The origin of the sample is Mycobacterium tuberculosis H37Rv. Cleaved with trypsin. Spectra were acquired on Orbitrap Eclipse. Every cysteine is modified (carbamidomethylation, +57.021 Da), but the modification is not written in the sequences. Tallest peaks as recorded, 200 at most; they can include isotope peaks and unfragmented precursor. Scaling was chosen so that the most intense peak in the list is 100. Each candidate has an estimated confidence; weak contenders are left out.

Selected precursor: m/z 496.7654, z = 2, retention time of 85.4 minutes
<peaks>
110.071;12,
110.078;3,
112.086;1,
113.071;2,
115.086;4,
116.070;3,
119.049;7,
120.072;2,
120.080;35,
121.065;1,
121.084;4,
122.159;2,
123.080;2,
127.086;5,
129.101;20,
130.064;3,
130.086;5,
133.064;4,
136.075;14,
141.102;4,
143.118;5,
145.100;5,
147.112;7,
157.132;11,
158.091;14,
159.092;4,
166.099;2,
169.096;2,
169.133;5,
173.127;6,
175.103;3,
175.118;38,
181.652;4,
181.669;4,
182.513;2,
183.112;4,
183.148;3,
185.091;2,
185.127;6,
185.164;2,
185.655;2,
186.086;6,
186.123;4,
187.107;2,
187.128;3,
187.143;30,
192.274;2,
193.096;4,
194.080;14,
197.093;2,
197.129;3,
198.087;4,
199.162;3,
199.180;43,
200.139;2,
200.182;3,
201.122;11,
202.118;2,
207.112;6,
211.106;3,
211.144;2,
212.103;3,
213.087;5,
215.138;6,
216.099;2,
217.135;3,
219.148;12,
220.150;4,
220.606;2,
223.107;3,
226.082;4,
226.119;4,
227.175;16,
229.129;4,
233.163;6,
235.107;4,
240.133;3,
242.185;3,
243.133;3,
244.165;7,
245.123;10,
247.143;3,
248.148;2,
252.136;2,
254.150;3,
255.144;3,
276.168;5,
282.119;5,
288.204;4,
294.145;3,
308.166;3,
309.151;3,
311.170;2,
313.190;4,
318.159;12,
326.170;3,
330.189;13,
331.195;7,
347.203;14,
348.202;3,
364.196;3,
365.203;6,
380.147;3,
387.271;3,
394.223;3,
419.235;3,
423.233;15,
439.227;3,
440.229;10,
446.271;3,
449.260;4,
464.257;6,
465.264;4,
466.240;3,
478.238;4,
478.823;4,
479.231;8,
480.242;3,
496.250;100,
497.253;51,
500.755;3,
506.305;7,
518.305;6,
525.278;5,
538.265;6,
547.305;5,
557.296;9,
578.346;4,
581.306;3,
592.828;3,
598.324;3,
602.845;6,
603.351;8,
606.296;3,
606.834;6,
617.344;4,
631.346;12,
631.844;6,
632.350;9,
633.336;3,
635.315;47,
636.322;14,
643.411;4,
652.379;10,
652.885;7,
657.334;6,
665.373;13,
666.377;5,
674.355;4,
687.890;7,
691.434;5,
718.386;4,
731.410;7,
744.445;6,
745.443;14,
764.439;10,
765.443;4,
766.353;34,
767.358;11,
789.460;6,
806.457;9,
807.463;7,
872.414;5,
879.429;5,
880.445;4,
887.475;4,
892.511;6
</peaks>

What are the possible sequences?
{"LIMPDFTR": 0.99}

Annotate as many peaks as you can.
175.118,y_1
276.168,y_2
423.233,y_3
538.265,y_4
635.315,y_5
318.159,y_5^2
766.353,y_6
879.429,y_7
440.229,y_7^2
227.175,b_2
158.091,y_1-17
309.151,y_5-18^2
199.180,a_2
112.086,Imm-R-17
120.080,Imm-F
121.084,Imm-F+i
200.182,a_2+i
636.322,y_5+i
767.358,y_6+i

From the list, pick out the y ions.
y1, y2, y3, y4, y5, y6 and y7.

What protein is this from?
Esterase Rv1288 (Rv1288, P9WM39), residues 48 to 55.

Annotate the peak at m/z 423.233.
At m/z 423.233 the ion is y_3, which denotes the last 3 residues (FTR), charge 1+.